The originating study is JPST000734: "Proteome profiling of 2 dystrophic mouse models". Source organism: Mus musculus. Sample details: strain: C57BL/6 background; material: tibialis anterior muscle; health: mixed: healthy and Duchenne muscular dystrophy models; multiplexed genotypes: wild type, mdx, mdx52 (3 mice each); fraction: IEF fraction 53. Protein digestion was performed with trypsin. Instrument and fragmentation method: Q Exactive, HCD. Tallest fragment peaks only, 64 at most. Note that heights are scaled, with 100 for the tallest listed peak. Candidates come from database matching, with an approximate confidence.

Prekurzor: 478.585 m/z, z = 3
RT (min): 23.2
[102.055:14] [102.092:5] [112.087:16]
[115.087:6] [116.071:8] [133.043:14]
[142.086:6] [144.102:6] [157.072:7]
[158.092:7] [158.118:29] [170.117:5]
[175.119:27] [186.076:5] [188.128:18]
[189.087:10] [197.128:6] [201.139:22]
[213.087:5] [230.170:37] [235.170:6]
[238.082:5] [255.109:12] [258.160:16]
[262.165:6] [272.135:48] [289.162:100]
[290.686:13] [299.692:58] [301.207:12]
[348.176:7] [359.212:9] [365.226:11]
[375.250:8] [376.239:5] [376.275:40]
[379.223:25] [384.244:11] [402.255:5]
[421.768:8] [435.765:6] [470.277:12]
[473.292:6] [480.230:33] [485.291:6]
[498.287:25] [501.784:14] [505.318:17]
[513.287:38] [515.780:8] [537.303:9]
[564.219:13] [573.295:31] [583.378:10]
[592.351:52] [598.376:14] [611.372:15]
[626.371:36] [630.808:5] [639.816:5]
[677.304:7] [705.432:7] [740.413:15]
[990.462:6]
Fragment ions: imm E (102.055), imm R-NH3 (112.087), imm C(cam) (133.043), y1-NH3 (158.092), y1 (175.119), intact tag (230.170), b2(2+) (258.160), y2-NH3 (272.135), y2 (289.162), b1 (359.212), b4(2+) (379.223), b5(2+) (435.765), b2-NH3 (498.287), b6(2+) (515.780), y4 (564.219), b7(2+) (573.295), b3-NH3 (611.372), y5 (677.304), b4-NH3 (740.413)
Leading candidate: [+229.1629]-ERLELC[+57.0215]DNR [0.99]
Modified residues: a TMT 6/10/11-plex tag on the N-terminus and carbamidomethylation on C6
Formula: C55[13C]4H101N18[15N]O20S
Explained intensity: 41%
Backbone bonds with an ion: 7 of 8
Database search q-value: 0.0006
Source protein: Cytochrome b-c1 complex subunit 6, mitochondrial (Uqcrh, P99028)
Protein's organism: Mus musculus
Residues the ladder does not order: L3-E4